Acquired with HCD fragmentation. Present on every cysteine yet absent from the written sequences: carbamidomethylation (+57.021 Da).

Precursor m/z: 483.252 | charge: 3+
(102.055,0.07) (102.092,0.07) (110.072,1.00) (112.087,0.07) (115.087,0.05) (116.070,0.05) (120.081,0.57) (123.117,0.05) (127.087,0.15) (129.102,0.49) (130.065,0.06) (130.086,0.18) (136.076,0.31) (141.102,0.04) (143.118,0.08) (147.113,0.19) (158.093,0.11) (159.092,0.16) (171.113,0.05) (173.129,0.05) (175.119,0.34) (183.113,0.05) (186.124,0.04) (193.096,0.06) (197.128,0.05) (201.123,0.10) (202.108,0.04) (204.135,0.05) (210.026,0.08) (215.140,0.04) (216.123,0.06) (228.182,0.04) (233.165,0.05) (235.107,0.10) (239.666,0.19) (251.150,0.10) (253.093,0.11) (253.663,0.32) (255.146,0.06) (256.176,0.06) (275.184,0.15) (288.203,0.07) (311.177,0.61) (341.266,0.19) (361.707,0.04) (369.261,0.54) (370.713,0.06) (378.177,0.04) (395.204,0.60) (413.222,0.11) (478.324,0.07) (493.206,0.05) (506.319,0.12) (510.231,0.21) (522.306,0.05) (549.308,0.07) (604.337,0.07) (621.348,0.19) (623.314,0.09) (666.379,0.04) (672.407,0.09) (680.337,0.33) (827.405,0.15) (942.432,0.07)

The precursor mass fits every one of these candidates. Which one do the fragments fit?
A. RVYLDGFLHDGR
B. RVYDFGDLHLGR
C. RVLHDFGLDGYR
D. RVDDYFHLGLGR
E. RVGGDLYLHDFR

Answer: C (RVLHDFGLDGYR).

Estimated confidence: 99%
Peak annotations: 110.072 = imm. H; 112.087 = imm. R-NH3; 120.081 = b2-NH3++; 136.076 = imm. Y; 143.118 = int GL-CO; 158.093 = y1-NH3; 171.113 = int GL; 175.119 = y1; 228.182 = a2; 251.150 = int LH; 253.093 = int HD; 253.663 = b4++; 256.176 = b2; 311.177 = b5++; 341.266 = a3; 369.261 = b3; 378.177 = y3-NH3; 395.204 = y3; 413.222 = b7++; 478.324 = a4; 493.206 = y4-NH3; 506.319 = b4; 510.231 = y4; 621.348 = b5; 623.314 = y5; 680.337 = y6; 827.405 = y7; 942.432 = y8